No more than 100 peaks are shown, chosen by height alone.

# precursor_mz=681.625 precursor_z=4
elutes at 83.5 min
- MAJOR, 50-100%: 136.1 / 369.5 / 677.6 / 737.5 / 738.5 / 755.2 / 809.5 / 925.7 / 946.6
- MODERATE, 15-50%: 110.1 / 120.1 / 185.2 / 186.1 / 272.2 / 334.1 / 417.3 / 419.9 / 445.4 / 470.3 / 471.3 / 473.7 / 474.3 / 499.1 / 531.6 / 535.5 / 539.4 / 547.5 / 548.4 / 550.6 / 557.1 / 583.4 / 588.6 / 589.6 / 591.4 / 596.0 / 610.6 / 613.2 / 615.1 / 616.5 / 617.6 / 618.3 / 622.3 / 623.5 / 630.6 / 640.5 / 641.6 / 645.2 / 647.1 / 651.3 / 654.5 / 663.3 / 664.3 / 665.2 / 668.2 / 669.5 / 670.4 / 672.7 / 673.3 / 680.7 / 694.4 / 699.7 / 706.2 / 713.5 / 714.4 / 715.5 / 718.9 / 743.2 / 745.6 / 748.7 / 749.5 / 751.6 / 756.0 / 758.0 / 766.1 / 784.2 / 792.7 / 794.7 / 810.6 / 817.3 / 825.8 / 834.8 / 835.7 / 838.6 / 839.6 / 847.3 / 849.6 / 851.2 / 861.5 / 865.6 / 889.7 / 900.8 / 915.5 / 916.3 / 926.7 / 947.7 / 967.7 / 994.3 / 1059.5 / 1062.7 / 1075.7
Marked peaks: 272.2 -> y2 | 470.3 -> y4 | 583.4 -> y5 | 640.5 -> y6 | 737.5 -> y7 | 838.6 -> y8 | 925.7 -> y9 | 915.5 -> y16^2 | 755.2 -> y20^3 | 809.5 -> y21^3 | 623.5 -> y6-NH3 | 766.1 -> b13-H2O^2 | 369.5 -> y7^2 or b6^2 | 994.3 -> y18^2 or b17^2 | 110.1 -> Imm-H | 120.1 -> Imm-F | 136.1 -> Imm-Y | 738.5 -> y7 M+1 | 839.6 -> y8 M+1 | 926.7 -> y9 M+1
First choice: QGLYFQGTLRPWTHLSTPGIVVPR (prob. 0.99)
Explained intensity: 32%; Cleavages seen: 10 of 23; Source protein: Kinesin motor domain-containing protein (TGME49_267370, S8EYX5); Neutral mass: 2722.471 Da

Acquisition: The sample is from Toxoplasma gondii. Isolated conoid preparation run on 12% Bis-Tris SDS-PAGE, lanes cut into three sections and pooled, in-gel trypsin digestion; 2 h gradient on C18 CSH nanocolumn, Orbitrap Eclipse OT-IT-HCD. Proteolysis was carried out with trypsin. Measurements were performed with Orbitrap Eclipse as the instrument. MS2 resolution: low (0.5 m/z tolerance).